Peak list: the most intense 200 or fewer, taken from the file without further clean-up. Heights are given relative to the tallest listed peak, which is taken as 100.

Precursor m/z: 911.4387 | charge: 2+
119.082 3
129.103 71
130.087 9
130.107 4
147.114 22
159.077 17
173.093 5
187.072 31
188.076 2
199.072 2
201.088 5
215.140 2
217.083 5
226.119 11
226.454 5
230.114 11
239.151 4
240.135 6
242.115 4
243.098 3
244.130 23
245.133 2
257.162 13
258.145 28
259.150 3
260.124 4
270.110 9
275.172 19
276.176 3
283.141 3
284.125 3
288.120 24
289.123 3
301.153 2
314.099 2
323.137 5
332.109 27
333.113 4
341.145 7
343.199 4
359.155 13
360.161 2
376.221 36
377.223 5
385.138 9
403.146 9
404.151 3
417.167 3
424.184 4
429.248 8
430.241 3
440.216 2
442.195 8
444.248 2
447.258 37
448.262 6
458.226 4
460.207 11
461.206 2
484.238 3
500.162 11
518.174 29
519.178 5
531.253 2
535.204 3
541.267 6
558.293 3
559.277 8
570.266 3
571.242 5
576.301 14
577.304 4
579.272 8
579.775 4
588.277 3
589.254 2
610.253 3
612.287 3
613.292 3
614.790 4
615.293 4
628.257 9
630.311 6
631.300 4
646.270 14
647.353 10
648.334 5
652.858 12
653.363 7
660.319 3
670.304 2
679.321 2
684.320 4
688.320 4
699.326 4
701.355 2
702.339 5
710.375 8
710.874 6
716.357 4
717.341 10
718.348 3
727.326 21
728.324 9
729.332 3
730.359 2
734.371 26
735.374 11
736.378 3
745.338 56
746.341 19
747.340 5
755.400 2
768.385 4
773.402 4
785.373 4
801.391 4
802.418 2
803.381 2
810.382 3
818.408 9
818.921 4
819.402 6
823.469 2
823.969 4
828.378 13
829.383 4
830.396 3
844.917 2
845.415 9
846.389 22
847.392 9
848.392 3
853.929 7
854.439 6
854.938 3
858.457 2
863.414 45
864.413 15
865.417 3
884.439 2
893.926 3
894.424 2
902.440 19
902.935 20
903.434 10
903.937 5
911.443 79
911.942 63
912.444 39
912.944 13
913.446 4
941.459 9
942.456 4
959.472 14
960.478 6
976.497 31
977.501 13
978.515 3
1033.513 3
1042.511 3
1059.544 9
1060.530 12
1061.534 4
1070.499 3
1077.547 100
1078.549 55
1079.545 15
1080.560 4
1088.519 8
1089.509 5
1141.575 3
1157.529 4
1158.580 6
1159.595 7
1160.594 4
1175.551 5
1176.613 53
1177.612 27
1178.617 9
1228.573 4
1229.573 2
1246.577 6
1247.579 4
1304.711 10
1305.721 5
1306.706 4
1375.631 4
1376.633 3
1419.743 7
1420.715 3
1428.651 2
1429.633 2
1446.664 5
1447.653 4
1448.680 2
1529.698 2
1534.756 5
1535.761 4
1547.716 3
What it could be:
* DATDDKVTIESAEATQK (prob. 99%)
Elemental formula: C74H124N20O33; Mass error: -0.6 ppm; Bonds covered: 16 of 16; Observed mass: 1820.863 Da; Order not fixed by the main ion series: none
Ion assignments: 129.103 is y1-H2O; 130.087 is y1-NH3; 130.107 is y1-H2O M+1; 147.114 is y1; 159.077 is a2; 173.093 is int(AT); 187.072 is b2; 188.076 is b2 M+1; 199.072 is int(TD-H2O); 201.088 is int(AE); 215.140 is int(TI); 217.083 is int(TD); 230.114 is int(TQ); 244.130 is int(DK); 245.133 is int(DK) M+1; 257.162 is y2-H2O; 258.145 is y2-NH3; 259.150 is y2-NH3 M+1; 260.124 is a3; 270.110 is b3-H2O; 275.172 is y2; 276.176 is y2 M+1; 283.141 is int(ATQ-H2O); 288.120 is b3; 289.123 is b3 M+1; 301.153 is int(ATQ); 314.099 is int(TDD-H2O); 332.109 is int(TDD); 333.113 is int(TDD) M+1; 343.199 is int(DKV); 359.155 is int(DDK); 360.161 is int(DDK) M+1; 376.221 is y3; 377.223 is y3 M+1; 385.138 is b4-H2O; 403.146 is b4; 404.151 is b4 M+1; 417.167 is int(ESAE); 429.248 is y4-H2O; 444.248 is int(DKVT); 447.258 is y4; 448.262 is y4 M+1; 458.226 is int(DDKV); 460.207 is int(TDDK); 500.162 is b5-H2O; 518.174 is b5; 519.178 is b5 M+1; 558.293 is y5-H2O; 559.277 is y5-NH3; 576.301 is y5; 577.304 is y5 M+1; 579.272 is b11-H2O(2+); 579.775 is b11-H2O(2+) M+1; 588.277 is b11(2+); 614.790 is b12-H2O(2+); 615.293 is b12-H2O(2+) M+1; 628.257 is b6-H2O; 630.311 is y6-NH3; 646.270 is b6; 652.858 is y12(2+); 653.363 is y12(2+) M+1; 688.320 is b13(2+); 710.375 is y13(2+); 710.874 is y13(2+) M+1; 716.357 is y7-H2O; 717.341 is y7-NH3; 718.348 is y7-NH3 M+1; 727.326 is b7-H2O; 728.324 is b7-H2O M+1; 729.332 is b7-H2O M+2; 734.371 is y7; 735.374 is y7 M+1; 736.378 is y7 M+2; 745.338 is b7; 746.341 is b7 M+1; 747.340 is b7 M+2; 818.408 is y15(2+); 828.378 is b8-H2O; 829.383 is b8-H2O M+1; 844.917 is y16-H2O(2+); 846.389 is b8; 847.392 is b8 M+1; 848.392 is b8 M+2; 853.929 is y16(2+); 863.414 is y8; 864.413 is y8 M+1; 865.417 is y8 M+2; 902.440 is prec-H2O(2+); 902.935 is prec-H2O(2+) M+1; 903.434 is prec-H2O(2+) M+2; 903.937 is prec-H2O(2+) M+3; 911.443 is prec(2+); 911.942 is prec(2+) M+1; 912.444 is prec(2+) M+2; 912.944 is prec(2+) M+3; 941.459 is b9-H2O; 942.456 is b9-H2O M+1; 959.472 is b9; 960.478 is b9 M+1; 976.497 is y9; 977.501 is y9 M+1; 1059.544 is y10-H2O; 1060.530 is y10-NH3; 1061.534 is y10-NH3 M+1; 1070.499 is b10-H2O; 1077.547 is y10; 1078.549 is y10 M+1; 1079.545 is y10 M+2; 1088.519 is b10; 1157.529 is b11-H2O; 1159.595 is y11-NH3; 1160.594 is y11-NH3 M+1; 1175.551 is b11; 1176.613 is y11; 1177.612 is y11 M+1; 1178.617 is y11 M+2; 1228.573 is b12-H2O; 1229.573 is b12-H2O M+1; 1246.577 is b12; 1247.579 is b12 M+1; 1304.711 is y12; 1305.721 is y12 M+1; 1375.631 is b13; 1376.633 is b13 M+1; 1419.743 is y13; 1428.651 is b14-H2O; 1429.633 is b14-NH3; 1446.664 is b14; 1529.698 is b15-H2O; 1534.756 is y14; 1535.761 is y14 M+1; 1547.716 is b15

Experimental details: The protease used was trypsin. The peptide ions were fragmented by HCD.